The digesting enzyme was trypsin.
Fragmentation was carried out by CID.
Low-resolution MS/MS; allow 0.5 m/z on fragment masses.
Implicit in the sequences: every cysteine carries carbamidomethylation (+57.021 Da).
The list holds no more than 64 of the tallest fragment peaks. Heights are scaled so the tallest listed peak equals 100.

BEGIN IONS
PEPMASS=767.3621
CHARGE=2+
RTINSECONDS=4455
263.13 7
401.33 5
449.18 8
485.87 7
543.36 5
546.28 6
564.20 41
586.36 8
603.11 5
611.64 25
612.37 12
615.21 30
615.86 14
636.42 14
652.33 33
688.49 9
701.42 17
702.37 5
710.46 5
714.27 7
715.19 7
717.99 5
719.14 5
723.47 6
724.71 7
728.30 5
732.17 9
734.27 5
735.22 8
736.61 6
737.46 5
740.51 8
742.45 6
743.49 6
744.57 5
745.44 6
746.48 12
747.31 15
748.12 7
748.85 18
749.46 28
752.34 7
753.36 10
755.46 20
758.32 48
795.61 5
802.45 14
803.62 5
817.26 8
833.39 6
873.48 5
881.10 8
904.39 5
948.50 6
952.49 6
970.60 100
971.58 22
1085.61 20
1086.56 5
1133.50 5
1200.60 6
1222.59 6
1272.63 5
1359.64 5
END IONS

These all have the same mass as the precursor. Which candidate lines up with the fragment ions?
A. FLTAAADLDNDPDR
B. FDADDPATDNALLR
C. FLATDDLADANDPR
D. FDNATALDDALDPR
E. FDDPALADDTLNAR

Answer B: FDADDPATDNALLR. Count of matched b and y ions: 4 for A, 19 for B, 2 for C, 6 for D and 4 for E.

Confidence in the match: very strong
Assignments: 263.13 = b2, 401.33 = y3, 449.18 = b4, 485.87 = y9^2, 543.36 = y10^2, 546.28 = b5-H2O, 564.20 = b5, 586.36 = y5, 636.42 = y12^2, 701.42 = y6, 702.37 = y6+i, 714.27 = b7-H2O, 732.17 = b7, 758.32 = precursor-H2O^2, 802.45 = y7, 803.62 = y7+i, 833.39 = b8, 873.48 = y8, 948.50 = b9, 952.49 = y9-H2O, 970.60 = y9, 971.58 = y9+i, 1085.61 = y10, 1086.56 = y10+i, 1133.50 = b11, 1200.60 = y11, 1359.64 = b13